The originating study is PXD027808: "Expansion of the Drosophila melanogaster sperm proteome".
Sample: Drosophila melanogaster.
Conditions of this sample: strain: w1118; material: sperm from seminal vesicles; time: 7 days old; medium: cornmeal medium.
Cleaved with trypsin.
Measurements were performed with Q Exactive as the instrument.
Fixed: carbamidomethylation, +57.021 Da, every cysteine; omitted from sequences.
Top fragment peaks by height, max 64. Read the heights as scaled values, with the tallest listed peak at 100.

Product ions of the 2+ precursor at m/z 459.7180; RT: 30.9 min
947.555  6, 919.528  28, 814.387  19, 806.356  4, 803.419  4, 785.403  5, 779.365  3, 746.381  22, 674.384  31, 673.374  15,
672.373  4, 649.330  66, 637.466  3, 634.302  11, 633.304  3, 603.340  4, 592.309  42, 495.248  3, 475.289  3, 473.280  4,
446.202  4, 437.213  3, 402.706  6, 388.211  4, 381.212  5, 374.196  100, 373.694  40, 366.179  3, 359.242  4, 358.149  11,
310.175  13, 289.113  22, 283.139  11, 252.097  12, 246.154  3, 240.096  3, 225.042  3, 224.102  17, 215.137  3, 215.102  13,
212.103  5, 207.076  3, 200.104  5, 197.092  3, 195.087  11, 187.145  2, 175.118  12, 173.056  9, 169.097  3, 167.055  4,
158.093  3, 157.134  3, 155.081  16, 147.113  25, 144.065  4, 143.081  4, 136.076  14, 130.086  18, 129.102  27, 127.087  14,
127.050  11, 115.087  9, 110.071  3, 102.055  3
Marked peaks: {"y1 +K": 147.11, "y2 +Y": 310.18, "y3 +A": 381.21, "y5 +PN": 592.31, "y6 +G": 649.33, "y7 +P": 746.38, "y7++": 373.69, "b2 +DG": 173.06, "y1-H2O": 129.10, "y1-NH3": 130.09, "b3-H2O": 252.10, "internal-GPG": 212.10, "internal-PNA": 283.14, "internal-PGPN": 366.18, "internal-PGPNA": 437.21, "internal-PNAY": 446.20, "immonium Y": 136.08}
Top candidate: DGPGPNAYK [near certain]
Modified residues: none
Chemical formula: C40H59N11O14
Matched intensity: 41%
Species: Drosophila melanogaster
Precursor neutral mass: 917.421 Da
Residues the ladder does not order: D1-G2, P5-N6